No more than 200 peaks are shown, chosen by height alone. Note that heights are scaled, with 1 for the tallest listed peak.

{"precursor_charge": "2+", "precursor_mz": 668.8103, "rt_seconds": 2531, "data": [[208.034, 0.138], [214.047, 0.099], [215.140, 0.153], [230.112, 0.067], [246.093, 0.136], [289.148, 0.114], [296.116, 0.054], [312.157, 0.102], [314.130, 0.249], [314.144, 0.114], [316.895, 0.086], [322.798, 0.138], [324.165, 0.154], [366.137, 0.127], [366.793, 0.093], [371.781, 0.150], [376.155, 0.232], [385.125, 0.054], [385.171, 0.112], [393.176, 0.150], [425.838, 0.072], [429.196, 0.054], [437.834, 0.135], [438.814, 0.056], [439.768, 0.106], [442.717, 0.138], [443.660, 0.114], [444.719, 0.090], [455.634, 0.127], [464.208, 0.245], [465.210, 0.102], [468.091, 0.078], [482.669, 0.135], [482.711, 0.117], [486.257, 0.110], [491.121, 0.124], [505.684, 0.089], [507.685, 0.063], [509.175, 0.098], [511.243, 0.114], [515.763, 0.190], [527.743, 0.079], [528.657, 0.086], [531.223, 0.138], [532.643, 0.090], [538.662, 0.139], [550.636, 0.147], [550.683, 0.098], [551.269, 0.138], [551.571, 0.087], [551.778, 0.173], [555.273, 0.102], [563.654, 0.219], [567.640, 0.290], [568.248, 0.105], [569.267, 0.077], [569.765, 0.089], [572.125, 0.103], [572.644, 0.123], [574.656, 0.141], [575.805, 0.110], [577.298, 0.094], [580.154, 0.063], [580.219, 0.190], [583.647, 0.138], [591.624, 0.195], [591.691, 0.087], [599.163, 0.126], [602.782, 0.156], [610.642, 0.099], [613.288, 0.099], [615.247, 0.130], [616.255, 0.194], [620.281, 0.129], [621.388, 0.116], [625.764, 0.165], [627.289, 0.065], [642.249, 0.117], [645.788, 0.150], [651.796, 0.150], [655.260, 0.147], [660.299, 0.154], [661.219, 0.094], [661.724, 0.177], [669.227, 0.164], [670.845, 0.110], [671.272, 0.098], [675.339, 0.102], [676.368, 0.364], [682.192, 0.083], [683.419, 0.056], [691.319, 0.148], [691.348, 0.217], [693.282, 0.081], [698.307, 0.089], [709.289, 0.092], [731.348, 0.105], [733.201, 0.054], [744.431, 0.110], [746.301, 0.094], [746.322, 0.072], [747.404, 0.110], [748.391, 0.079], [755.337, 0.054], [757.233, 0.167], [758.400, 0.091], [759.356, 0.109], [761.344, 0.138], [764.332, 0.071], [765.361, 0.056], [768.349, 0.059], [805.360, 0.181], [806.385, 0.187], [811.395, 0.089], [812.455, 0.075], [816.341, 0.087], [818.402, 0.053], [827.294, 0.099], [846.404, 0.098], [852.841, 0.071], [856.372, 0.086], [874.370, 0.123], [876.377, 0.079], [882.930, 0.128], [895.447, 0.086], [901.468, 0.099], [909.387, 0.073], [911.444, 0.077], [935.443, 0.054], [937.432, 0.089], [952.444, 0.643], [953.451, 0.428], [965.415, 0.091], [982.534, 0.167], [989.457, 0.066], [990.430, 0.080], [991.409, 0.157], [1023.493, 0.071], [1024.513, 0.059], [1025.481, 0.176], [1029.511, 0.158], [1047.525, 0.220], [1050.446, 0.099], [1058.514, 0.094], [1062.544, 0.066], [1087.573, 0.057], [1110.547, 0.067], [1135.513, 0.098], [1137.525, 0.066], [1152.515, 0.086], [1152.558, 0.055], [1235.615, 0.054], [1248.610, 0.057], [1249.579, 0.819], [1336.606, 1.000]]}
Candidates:
  SPEAFNNLAMDK, probability 0.99
Calculated monoisotopic mass: 1335.6129 Da
Precursor mass error: -5.1 ppm
Explained intensity: 25%
Backbone bonds with an ion: 8 of 11
From protein: Sodium-dependent phosphate transport protein 2B (SLC34A2, Q27960)
Protein's organism: Bos taurus
Measured neutral mass: 1335.606 Da
Residues the ladder does not order: F5-N6, M10-K12
Peak identities:
296.116 b3-H2O
314.130 b3
376.155 y3-NH3
385.171 b4
393.176 y3
464.208 y4
465.210 y4 iso1
568.248 y10-NH3++
577.298 y5
660.299 p-NH3++
691.348 y6
856.372 b8-NH3
952.444 y8
953.451 y8 iso1
1023.493 y9
1135.513 y10-NH3
1152.515 y10
1249.579 y11
1336.606 p

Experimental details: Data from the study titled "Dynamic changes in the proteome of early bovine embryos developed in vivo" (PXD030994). The sample was sourced from Bos taurus. The study follows proteome changes across preimplantation development of bovine embryos produced in vivo in superovulated, inseminated donor cows. Pools of embryos at successive stages (8-12 cell, morula, compact morula, blastocyst in these runs) were compared by label-free spectral counting, with pairwise comparisons between consecutive stages. The enzyme used for digestion was trypsin. Recorded on timsTOF Pro.